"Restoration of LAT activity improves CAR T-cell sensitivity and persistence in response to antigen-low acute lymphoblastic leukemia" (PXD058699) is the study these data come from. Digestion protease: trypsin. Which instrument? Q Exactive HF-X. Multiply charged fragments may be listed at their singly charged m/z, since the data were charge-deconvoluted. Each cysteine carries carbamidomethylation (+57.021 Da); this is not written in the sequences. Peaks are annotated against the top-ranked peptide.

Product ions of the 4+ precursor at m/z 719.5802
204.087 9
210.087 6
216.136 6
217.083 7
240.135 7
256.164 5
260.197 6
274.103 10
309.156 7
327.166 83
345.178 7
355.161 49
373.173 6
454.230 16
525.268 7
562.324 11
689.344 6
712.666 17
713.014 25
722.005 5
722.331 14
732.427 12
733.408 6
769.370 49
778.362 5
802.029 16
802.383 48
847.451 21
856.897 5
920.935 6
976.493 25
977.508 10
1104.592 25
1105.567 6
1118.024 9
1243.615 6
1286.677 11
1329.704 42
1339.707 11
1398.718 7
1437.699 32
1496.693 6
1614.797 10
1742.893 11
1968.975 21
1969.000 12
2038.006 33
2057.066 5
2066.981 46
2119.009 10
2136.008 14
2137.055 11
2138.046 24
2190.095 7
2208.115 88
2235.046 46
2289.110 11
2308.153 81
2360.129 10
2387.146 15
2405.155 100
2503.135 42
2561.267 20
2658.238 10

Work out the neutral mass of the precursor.
2874.292 Da, obtained as 4 × (m/z − 1.00728).

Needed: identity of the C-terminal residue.
Lysine (K).

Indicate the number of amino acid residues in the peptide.
Residue count: 26.

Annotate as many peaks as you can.
216.136 (int(KS)) | 217.083 (b2+) | 256.164 (int(GVV)) | 260.197 (y2+) | 274.103 (b3+) | 345.178 (a4+) | 355.161 (b4-H2O+) | 373.173 (b4+) | 454.230 (b5-H2O+) | 525.268 (b6-H2O+) | 562.324 (y5+) | 732.427 (y7+) | 778.362 (y20+++) | 802.029 (y21+++) | 847.451 (y8+) | 856.897 (y15++) | 920.935 (y16++) | 976.493 (y9+) | 1104.592 (y10+) | 1118.024 (y20-H3PO4++) | 1329.704 (y12+) | 1398.718 (y13-H3PO4+) | 1496.693 (y13+) | 1614.797 (y15-H3PO4+) | 1742.893 (y16-H3PO4+) | 1968.975 (y18-H3PO4+) | 2066.981 (y18+) | 2136.008 (y19-H3PO4+) | 2235.046 (y20-H3PO4+) | 2405.155 (y22-H3PO4+) | 2503.135 (y22+) | 2561.267 (y24-H3PO4+)

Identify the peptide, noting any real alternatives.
{"ESGVVAVS(+79.97)PEKSES(+79.97)PQKEDGLSSQLK": "fairly confident, 90%", "ESGVVAVS(+79.97)PEKS(+79.97)ESPQKEDGLSSQLK": "doubtful, 10%"}
Positional isomers that this scan does not fully resolve.

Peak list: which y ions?
y2, y5, y7, y8, y9, y10, y12, y13, y15, y16, y18, y20, y21 and y22.